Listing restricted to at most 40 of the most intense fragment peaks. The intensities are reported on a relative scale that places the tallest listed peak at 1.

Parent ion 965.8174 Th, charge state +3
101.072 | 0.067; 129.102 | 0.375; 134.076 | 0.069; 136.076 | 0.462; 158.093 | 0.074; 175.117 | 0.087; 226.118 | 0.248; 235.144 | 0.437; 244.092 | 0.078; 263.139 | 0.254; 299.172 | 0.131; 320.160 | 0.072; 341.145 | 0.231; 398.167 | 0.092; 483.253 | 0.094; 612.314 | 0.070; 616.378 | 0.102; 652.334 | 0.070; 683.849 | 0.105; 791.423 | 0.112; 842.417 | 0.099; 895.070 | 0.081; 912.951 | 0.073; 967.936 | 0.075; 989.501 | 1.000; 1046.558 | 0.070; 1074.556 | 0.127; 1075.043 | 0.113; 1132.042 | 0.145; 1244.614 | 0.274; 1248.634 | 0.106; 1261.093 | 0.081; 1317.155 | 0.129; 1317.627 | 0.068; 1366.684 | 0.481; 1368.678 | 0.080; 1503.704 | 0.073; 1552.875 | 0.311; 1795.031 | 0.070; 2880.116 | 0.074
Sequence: VYGSPQDGIPYLTHPLC(cam)HQDVVSVGR via the M+1 peak (probable, 90%)
Modified residues: carbamidomethylation on C17 | Chemical formula: C128H196N36O39S | Monoisotopic mass: 2893.4181 Da | Neutral mass: 2894.430 Da (M+1 peak) | Residues the ladder does not order: V1-Y2, P5-D7, G8-I9, P10-H14, P15-D20, V21-G25
Fragment ions: {"imm(Q)": 101.072, "imm(Y)": 136.076, "y1-NH3": 158.093, "y1": 175.117, "internal-PQ": 226.118, "a2": 235.144, "internal-QD": 244.092, "b2": 263.139, "b3": 320.160, "internal-PQD": 341.145, "internal-PQDG": 398.167, "internal-PYLTH": 612.314, "y6": 616.378, "y12^2+": 683.849, "y17^2+": 989.501, "y19^2+": 1074.556, "y22^2+": 1244.614, "y12": 1366.684}

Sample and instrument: Taxonomy: Homo sapiens. Sample details: material: liver tissue; method: LC-MS/MS, Q Exactive HF. The enzyme used for digestion was trypsin. Dissociation method: HCD.